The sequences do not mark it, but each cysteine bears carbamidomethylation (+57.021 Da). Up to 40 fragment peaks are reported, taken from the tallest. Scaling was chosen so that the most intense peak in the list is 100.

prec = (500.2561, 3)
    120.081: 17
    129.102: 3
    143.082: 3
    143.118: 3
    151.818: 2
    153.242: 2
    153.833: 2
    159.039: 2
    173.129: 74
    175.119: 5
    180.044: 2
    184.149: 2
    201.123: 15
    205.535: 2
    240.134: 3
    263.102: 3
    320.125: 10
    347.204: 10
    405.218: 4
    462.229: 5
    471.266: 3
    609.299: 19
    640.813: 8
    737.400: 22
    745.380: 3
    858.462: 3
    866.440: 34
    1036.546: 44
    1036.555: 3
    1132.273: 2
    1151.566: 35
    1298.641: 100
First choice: SLFDGIEKFDATR
Confidence: 99%
Elemental formula: C67H103N17O22
Precursor error: +0.1 ppm
Cleavages seen: 9 of 12
Order taken from the database: S1-L2, G5-I6, A11-T12
Ion assignments:
imm. F	120.08
a2	173.13
y1	175.12
b2	201.12
internal FD	263.10
internal FDG	320.13
y3	347.20
y4	462.23
y5	609.30
y11-18^2	640.81
y6	737.40
y7	866.44
y9	1036.55
y10	1151.57
y11	1298.64

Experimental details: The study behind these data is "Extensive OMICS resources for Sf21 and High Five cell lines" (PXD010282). Organisms in this study: Spodoptera frugiperda and Trichoplusia ni. Experimental condition: strain: High Five; material: cells; extract: tryptic peptides, high pH reversed-phase prefractionated; method: MaxQuant Andromeda peak list, HCD FTMS. The enzyme used for digestion was trypsin. Fragment peaks have been charge-reduced to 1+ wherever their charge could be determined.